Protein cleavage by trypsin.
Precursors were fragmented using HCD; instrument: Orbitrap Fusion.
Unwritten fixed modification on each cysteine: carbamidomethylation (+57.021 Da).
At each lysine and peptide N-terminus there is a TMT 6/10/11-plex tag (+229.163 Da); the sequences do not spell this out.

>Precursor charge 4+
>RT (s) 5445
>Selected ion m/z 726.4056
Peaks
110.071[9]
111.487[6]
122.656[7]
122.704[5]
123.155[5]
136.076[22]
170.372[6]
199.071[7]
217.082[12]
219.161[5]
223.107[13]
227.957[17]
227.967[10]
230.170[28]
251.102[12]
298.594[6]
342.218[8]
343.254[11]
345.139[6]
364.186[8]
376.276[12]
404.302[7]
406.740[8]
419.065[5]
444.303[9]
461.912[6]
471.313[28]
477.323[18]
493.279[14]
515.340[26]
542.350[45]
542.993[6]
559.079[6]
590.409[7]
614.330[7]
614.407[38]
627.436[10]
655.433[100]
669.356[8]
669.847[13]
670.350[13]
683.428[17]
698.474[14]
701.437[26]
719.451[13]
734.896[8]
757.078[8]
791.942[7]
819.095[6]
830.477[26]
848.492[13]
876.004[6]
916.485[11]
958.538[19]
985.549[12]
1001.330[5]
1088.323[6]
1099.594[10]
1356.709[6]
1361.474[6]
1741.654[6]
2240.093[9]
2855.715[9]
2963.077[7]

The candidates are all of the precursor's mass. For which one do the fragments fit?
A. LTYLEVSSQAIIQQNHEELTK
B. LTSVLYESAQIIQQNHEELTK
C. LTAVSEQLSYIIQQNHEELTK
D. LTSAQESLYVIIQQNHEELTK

C. Matched fragment ions of the b and y series: 12 for A, 12 for B, 18 for C and 12 for D.

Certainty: secure, 99%
Fragment assignments: y1 = 376.276, y2 = 477.323, y3 = 590.409, y4 = 719.451, y5 = 848.492, y6 = 985.549, y6 2+ = 493.279, y7 = 1099.594, y8 2+ = 614.330, y10 2+ = 734.896, y13 2+ = 916.485, b1 = 343.254, b2 = 444.303, b3 = 515.340, b4 = 614.407, b5 = 701.437, b6 = 830.477, b7 = 958.538, y9-H2O 2+ = 669.356, y9-NH3 2+ = 669.847, b5-H2O = 683.428, internal-SE-H2O = 199.071, internal-SE = 217.082, internal-SY-CO = 223.107, internal-SY = 251.102, internal-SEQ = 345.139, internal-LSY = 364.186, immonium H = 110.071, immonium Y = 136.076, cleaved tag = 230.170, y9-NH3 2+ isotope = 670.350